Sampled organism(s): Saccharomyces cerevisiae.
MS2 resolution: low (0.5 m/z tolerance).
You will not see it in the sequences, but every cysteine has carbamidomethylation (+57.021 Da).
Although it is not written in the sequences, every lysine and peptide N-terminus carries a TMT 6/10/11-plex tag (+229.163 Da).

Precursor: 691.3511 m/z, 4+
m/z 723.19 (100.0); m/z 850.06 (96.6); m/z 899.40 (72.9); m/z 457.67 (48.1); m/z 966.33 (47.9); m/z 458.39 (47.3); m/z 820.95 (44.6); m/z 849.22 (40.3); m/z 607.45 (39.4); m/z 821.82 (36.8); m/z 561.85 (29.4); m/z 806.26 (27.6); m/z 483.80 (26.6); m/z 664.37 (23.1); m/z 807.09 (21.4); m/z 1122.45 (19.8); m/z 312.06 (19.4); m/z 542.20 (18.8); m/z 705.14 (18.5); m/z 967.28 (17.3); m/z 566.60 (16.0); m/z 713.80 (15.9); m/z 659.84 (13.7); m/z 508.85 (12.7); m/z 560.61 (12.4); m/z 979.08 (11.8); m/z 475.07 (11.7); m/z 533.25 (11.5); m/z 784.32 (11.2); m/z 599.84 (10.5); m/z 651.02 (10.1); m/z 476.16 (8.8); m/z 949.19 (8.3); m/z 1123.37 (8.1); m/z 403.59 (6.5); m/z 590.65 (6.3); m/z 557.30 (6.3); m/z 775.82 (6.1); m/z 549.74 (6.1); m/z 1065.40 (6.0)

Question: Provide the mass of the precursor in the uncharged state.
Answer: (m/z − 1.00728) × 4 = 2761.375 Da.

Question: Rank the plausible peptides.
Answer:
1. DLKVPSDSSGPVGVCTYDDHR - very high

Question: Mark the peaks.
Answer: 312.06 [y2], 403.59 [y6²⁺], 457.67 [b4²⁺], 458.39 [b2], 483.80 [y7²⁺], 533.25 [y8²⁺], 542.20 [y4], 561.85 [y9²⁺], 607.45 [b7²⁺], 651.02 [b8²⁺ or y11-H2O²⁺], 659.84 [y11²⁺], 705.14 [y5], 713.80 [b10-H2O²⁺], 723.19 [b10²⁺], 775.82 [y14²⁺], 806.26 [y6], 820.95 [b12²⁺], 849.22 [b13²⁺], 899.40 [b14²⁺], 966.33 [y7], 967.28 [y7 M+1], 979.08 [b15²⁺], 1065.40 [y8], 1122.45 [y9], 1123.37 [y9 M+1]